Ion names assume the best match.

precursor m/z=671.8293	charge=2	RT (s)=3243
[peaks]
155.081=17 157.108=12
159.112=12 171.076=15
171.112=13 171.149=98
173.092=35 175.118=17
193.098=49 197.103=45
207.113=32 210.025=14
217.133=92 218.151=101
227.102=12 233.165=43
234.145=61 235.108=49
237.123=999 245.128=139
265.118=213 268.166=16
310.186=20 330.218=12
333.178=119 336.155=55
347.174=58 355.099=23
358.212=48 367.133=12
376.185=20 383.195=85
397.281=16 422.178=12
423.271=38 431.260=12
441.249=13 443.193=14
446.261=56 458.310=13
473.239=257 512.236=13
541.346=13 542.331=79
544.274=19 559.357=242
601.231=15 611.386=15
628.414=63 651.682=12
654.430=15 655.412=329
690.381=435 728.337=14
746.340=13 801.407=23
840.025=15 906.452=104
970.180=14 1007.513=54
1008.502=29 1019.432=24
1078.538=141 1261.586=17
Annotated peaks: {"y2+": 218.151, "y3+": 333.178, "y4+": 446.261, "y6+": 690.381, "y8+": 906.452, "y9+": 1007.513, "y10+": 1078.538, "b2+": 265.118, "b3+": 336.155, "y7-H2O+": 801.407, "a2+": 237.123, "int. AT-H2O": 155.081, "int. AT": 173.092, "int. YA-CO": 207.113, "int. PF-CO": 217.133, "int. EP": 227.102, "int. YA": 235.108, "int. PF": 245.128, "int. PFI": 358.212, "int. FID": 376.185, "int. PFID": 473.239, "int. PFIDA": 544.274}
Best match: TYATSEPFIDAK (secure, 99%)
Calculated monoisotopic mass: 1341.6452 Da
Intensity explained: 65%
Cleavages seen: 7 of 11

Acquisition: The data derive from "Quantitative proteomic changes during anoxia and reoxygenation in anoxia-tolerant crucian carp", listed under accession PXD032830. Sample conditions: organism: Carassius carassius. The protease here was trypsin. Spectra from Q Exactive.